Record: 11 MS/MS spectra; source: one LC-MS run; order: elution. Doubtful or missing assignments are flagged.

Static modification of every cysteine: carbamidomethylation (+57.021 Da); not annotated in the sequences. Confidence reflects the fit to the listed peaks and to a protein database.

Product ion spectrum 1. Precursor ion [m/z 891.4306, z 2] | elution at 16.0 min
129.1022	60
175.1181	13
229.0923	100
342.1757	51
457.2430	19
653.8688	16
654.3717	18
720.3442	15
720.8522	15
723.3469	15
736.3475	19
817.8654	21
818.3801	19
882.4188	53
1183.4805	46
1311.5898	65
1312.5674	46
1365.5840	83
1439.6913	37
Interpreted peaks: 129.1022: y1-18, 229.0923: b2, 342.1757: b3, 457.2430: y3, 720.3442: y11^2, 720.8522: y11^2 iso1, 723.3469: y5, 736.3475: b12^2, 817.8654: b13^2, 882.4188: p-17^2, 1183.4805: y9, 1311.5898: y10, 1439.6913: y11
Peptide: NNIKKDESEHEFYK isolated at M+1 (confidence 0.99)
Theoretical neutral mass: 1779.8428 Da
Matched intensity: 73%
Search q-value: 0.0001
Neutral mass: 1780.847 Da (M+1 peak)

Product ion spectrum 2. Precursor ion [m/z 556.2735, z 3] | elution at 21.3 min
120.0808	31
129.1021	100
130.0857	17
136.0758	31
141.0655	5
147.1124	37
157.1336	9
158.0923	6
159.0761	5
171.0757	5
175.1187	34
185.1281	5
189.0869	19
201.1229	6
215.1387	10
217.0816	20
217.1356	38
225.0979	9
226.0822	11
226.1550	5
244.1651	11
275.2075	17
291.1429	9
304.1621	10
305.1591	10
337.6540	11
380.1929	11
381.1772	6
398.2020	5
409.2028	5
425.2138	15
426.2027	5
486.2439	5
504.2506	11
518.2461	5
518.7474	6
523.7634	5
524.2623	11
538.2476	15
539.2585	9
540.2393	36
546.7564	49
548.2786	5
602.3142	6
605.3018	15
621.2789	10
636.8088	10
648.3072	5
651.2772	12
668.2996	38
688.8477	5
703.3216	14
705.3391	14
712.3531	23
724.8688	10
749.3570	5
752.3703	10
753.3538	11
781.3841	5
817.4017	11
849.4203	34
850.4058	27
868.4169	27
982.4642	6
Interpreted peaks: 120.0808: F immonium, 158.0923: y1-17, 175.1187: y1, 225.0979: b2, 409.2028: b8^2, 425.2138: y7^2, 602.3142: y11^2, 605.3018: y5, 621.2789: b6, 712.3531: y13-18^2, 752.3703: y6, 817.4017: b8, 849.4203: y7
Peptide: HSHTTGPVPFSNQTR isolated at M+1 (confidence 0.99)
Theoretical neutral mass: 1664.8019 Da
Matched intensity: 22%
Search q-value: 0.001
Neutral mass: 1665.799 Da (M+1 peak)

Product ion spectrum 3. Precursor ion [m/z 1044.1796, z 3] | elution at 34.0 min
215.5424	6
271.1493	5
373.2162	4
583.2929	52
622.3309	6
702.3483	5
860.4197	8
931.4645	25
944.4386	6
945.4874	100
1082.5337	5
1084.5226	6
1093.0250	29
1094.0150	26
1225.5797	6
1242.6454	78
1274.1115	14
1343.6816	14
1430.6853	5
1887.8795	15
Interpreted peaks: 271.1493: b2, 373.2162: y3, 583.2929: b5, 702.3483: y6, 860.4197: y8, 931.4645: y9, 944.4386: b19^2, 945.4874: b9, 1084.5226: y22-17^2, 1093.0250: y22^2, 1225.5797: y25^2, 1242.6454: y12, 1274.1115: y26^2, 1343.6816: y13, 1430.6853: y14, 1887.8795: b19
Peptide: NRPSQPPPAPPSNASSNSTPTIASANNTPTR isolated at M+1 (confidence 0.90)
Theoretical neutral mass: 3128.5235 Da
Matched intensity: 90%
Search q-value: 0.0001
Neutral mass: 3129.517 Da (M+1 peak)

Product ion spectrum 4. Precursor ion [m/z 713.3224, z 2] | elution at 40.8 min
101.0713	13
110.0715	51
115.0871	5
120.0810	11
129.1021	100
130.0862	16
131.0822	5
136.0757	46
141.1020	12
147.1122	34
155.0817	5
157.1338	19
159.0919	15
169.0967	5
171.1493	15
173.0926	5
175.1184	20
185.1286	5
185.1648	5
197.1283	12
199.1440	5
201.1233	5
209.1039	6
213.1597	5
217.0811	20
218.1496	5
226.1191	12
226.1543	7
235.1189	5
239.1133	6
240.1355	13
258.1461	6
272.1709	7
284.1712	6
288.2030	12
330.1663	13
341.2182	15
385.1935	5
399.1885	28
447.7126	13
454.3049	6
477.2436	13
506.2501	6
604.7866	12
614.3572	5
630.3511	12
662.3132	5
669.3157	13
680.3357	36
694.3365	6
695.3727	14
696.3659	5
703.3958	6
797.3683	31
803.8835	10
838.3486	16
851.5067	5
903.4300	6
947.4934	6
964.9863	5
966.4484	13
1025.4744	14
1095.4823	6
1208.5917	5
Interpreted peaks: 129.1021: y1-18, 130.0862: y1-17, 147.1122: y1, 159.0919: W immonium, 217.0811: b2, 330.1663: b3, 477.2436: y4, 604.7866: y10^2, 838.3486: y7, 966.4484: y8, 1095.4823: y9
Peptide: TDLEKMDDSGWK isolated at M+1 (confidence 0.99)
Theoretical neutral mass: 1423.6289 Da
Matched intensity: 31%
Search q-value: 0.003
Neutral mass: 1424.630 Da (M+1 peak)

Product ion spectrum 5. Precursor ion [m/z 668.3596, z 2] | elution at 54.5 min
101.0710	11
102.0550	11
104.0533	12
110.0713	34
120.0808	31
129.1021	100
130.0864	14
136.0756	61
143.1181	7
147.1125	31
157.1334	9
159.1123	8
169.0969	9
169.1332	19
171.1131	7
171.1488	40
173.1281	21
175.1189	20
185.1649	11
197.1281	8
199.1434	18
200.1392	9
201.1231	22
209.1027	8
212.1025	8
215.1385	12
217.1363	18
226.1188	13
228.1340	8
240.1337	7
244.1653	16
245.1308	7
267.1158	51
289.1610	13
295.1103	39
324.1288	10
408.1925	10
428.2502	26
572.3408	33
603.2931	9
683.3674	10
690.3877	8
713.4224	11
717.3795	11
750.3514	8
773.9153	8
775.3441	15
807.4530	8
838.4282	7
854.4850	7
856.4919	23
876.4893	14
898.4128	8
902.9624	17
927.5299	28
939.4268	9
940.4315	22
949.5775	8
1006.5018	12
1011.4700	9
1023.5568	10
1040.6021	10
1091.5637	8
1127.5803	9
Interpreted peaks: 101.0710: Q immonium, 104.0533: M immonium, 129.1021: y1-18, 130.0864: y1-17, 136.0756: Y immonium, 147.1125: y1, 228.1340: int. AGV, 267.1158: a2, 295.1103: b2, 408.1925: b3, 572.3408: y5, 683.3674: y6-17, 856.4919: y8, 927.5299: y9, 1040.6021: y10
Peptide: MYIAGVQPQLSK isolated at M+1 (confidence 0.80)
Neutral mass: 1334.705 Da (M+1 peak)

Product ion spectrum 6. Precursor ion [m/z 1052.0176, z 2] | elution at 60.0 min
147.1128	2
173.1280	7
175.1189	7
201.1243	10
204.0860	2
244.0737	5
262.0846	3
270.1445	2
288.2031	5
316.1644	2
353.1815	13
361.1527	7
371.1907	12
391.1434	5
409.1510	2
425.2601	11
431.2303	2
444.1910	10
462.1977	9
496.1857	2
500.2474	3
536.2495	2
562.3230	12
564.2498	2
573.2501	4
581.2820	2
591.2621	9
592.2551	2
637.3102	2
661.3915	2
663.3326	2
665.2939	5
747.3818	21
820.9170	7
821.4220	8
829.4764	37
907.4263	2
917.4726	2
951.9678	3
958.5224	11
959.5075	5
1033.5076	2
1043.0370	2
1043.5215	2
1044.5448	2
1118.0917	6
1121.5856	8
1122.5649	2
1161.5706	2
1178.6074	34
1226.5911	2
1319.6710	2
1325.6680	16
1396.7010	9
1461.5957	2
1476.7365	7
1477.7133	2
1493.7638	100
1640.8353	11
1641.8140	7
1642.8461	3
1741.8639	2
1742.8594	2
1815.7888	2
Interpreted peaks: 173.1280: a2, 175.1189: y1, 201.1243: b2, 244.0737: int. CT-18, 262.0846: int. CT, 288.2031: y2, 316.1644: int. FPA, 361.1527: b3, 391.1434: int. CTF-18, 409.1510: int. CTF, 425.2601: y3, 444.1910: b4-18, 462.1977: b4, 536.2495: int. PAFGY, 562.3230: y4, 591.2621: b5-18, 661.3915: y5, 663.3326: y11^2, 665.2939: int. PAFGYE, 747.3818: y13^2, 820.9170: y14^2, 821.4220: y14^2 iso1, 829.4764: y7, 958.5224: y8, 1121.5856: y9, 1161.5706: y10-17, 1178.6074: y10, 1325.6680: y11, 1396.7010: y12, 1476.7365: y13-17, 1493.7638: y13, 1640.8353: y14, 1741.8639: y15, 1742.8594: y15 iso1
Peptide: SLCTFPAFGYEPAVHHIR isolated at M+1 (confidence 0.99)
Theoretical neutral mass: 2101.0204 Da
Matched intensity: 80%
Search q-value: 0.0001
Neutral mass: 2102.021 Da (M+1 peak)

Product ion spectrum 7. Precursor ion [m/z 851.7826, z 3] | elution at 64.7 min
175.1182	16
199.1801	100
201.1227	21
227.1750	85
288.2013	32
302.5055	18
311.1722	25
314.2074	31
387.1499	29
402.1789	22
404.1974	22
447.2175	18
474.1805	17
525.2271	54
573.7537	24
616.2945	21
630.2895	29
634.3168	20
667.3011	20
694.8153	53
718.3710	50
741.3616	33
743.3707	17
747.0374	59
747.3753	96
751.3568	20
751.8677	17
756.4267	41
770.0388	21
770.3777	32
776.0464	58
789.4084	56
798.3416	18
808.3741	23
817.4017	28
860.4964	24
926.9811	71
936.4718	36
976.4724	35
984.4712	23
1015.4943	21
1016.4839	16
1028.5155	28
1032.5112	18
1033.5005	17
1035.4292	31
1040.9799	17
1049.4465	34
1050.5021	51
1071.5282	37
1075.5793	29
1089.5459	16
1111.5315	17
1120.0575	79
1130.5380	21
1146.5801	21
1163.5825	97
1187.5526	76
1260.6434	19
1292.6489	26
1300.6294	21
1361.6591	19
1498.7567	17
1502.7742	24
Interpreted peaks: 199.1801: a2, 227.1750: b2, 314.2074: b3, 387.1499: int. PSSD, 634.3168: y5, 741.3616: y13-17^2, 747.0374: y20^3, 747.3753: y20^3 iso1, 776.0464: y21^3, 860.4964: y7, 926.9811: y16^2, 1071.5282: y19^2, 1075.5793: y9, 1111.5315: y20-17^2, 1120.0575: y20^2, 1163.5825: y21^2, 1260.6434: y11, 1292.6489: b12, 1498.7567: y13
Peptide: LLSPSSDPEKHTNASQLLCDIVK isolated at M+1 (confidence 0.90)
Theoretical neutral mass: 2551.2952 Da
Matched intensity: 43%
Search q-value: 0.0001
Neutral mass: 2552.326 Da (M+1 peak)

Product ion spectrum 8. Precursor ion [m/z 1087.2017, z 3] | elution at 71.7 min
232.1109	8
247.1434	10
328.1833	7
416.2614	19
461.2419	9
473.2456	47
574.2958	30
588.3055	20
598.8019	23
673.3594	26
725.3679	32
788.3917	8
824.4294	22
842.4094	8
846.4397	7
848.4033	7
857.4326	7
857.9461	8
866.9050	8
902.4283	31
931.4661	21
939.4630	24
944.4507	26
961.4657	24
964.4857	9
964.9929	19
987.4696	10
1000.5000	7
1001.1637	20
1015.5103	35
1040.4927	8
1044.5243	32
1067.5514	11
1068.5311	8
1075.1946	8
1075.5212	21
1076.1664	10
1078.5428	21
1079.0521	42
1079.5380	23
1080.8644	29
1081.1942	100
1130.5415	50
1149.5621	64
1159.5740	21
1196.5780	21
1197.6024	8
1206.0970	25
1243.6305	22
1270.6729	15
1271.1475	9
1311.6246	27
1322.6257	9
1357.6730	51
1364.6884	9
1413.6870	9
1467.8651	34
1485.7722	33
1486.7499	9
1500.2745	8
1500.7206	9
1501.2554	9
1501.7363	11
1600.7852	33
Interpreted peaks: 232.1109: a2, 416.2614: y3, 588.3055: y5, 598.8019: y10^2, 725.3679: y6, 824.4294: y7, 848.4033: b8, 939.4630: y8, 944.4507: b9-17, 961.4657: b9, 987.4696: y16^2, 1000.5000: y26^3, 1067.5514: y9, 1080.8644: p-18^3, 1081.1942: p-17^3, 1149.5621: y19^2, 1196.5780: y10, 1197.6024: y20-17^2, 1206.0970: y20^2, 1311.6246: y11
Peptide: QMSANSTKLPINIECFIDEKDVHGDLQR isolated at M+1 (confidence 0.90)
Theoretical neutral mass: 3257.5809 Da
Matched intensity: 38%
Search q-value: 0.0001
Neutral mass: 3258.583 Da (M+1 peak)

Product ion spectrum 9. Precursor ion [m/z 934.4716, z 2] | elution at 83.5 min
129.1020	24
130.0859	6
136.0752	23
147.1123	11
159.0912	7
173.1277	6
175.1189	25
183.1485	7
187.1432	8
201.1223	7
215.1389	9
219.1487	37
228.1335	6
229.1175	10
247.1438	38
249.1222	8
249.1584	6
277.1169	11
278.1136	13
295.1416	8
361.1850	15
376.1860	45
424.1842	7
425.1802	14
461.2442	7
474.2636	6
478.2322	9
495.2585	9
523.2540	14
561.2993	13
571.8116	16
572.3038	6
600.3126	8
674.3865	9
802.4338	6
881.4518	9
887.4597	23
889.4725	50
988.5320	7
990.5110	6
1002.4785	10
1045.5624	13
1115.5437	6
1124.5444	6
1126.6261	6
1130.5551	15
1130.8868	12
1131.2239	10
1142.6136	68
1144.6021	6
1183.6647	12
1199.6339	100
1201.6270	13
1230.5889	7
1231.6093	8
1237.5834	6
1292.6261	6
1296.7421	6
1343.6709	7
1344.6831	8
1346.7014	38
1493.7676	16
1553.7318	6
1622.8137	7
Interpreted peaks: 136.0752: Y immonium, 175.1189: y1, 278.1136: b2, 425.1802: b3, 461.2442: y4, 887.4597: y8, 1002.4785: y9, 1230.5889: y11, 1343.6709: y12, 1344.6831: y12 iso1
Peptide: YNFVIDLDPTLDGTQR isolated at M+1 (confidence 0.90)
Theoretical neutral mass: 1865.9159 Da
Matched intensity: 15%
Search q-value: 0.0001
Neutral mass: 1866.929 Da (M+1 peak)

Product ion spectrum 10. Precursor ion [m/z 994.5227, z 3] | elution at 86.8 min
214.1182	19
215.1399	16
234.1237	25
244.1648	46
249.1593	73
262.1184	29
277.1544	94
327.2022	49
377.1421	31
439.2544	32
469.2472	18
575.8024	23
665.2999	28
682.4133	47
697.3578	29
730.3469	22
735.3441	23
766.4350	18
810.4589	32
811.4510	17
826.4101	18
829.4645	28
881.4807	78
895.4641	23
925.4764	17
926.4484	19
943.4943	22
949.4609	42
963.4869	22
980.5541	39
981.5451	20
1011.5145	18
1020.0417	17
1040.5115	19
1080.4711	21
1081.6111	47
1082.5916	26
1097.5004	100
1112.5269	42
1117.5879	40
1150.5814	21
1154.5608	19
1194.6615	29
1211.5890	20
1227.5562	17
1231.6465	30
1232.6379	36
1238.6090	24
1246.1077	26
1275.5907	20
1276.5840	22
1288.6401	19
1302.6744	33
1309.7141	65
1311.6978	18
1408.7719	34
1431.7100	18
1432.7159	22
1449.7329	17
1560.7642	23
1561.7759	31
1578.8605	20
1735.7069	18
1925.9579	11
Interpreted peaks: 249.1593: a2, 277.1544: b2, 469.2472: y4, 697.3578: y6, 730.3469: b6-17, 810.4589: y7, 826.4101: b7-18, 881.4807: y8, 925.4764: b8-18, 926.4484: b8-17, 943.4943: b8, 980.5541: y9, 1081.6111: y10, 1117.5879: y21^2, 1194.6615: y11, 1309.7141: y12, 1408.7719: y13, 1578.8605: y15
Peptide: IYLQDNPVLCDAGLVDLTVALEVNHAK isolated at M+1 (confidence 0.98)
Theoretical neutral mass: 2979.5376 Da
Matched intensity: 36%
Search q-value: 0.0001
Neutral mass: 2980.546 Da (M+1 peak)

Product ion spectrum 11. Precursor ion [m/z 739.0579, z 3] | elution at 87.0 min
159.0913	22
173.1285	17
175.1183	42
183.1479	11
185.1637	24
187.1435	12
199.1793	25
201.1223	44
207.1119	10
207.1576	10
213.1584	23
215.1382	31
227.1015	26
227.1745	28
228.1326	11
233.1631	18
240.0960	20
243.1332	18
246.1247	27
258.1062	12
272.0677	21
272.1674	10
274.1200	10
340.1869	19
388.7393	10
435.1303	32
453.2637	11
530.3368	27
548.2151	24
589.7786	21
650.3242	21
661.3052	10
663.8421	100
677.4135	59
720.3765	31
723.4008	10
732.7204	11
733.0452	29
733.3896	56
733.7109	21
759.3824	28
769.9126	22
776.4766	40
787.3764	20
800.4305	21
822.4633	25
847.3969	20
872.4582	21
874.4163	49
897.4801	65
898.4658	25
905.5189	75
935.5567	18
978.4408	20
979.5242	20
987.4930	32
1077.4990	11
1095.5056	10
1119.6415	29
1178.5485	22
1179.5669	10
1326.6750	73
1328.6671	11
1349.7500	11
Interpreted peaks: 175.1183: y1, 240.0960: b2-18, 258.1062: b2, 388.7393: y6^2, 453.2637: y7^2, 530.3368: y4, 589.7786: b10-18^2, 723.4008: y12-17^2, 732.7204: p-18^3, 733.0452: p-17^3, 776.4766: y6, 847.3969: b7-18, 905.5189: y7, 1077.4990: b9-18, 1095.5056: b9, 1119.6415: y9, 1178.5485: b10-18, 1349.7500: y11
Peptide: EQELDHLMVTIEVFLNKR isolated at M+1 (confidence 0.90)
Theoretical neutral mass: 2213.1514 Da
Matched intensity: 25%
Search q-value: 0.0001
Neutral mass: 2214.152 Da (M+1 peak)

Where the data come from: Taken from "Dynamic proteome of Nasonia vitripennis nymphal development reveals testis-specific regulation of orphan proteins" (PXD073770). Taxon: Nasonia vitripennis. The digest was prepared with trypsin. Spectra from Q Exactive HF.